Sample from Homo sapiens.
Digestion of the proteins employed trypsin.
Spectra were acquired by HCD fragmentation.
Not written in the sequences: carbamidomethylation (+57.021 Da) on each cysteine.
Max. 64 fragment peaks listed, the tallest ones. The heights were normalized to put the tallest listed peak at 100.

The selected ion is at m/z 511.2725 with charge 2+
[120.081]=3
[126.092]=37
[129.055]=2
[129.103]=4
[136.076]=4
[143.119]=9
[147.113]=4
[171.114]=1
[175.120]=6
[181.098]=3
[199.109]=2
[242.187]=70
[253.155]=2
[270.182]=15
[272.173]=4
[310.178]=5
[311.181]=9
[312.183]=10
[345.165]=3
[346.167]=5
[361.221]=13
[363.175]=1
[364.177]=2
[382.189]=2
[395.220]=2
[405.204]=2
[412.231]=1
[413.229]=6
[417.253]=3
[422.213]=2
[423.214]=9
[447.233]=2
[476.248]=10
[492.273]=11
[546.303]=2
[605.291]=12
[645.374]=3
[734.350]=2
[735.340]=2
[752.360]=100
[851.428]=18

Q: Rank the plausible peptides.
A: [Acetyl]-KVFEDSVR
Estimated probability: 99%

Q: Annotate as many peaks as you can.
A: y6 752.360, a2 242.187, y7 851.428, b2 270.182, y3 361.221, y5 605.291, y4 476.248, a1 143.119, y1 175.120, b3 417.253, Imm-F 120.081, y6-H2O 734.350, y6-NH3 735.340, b2-NH3 253.155, b1 171.114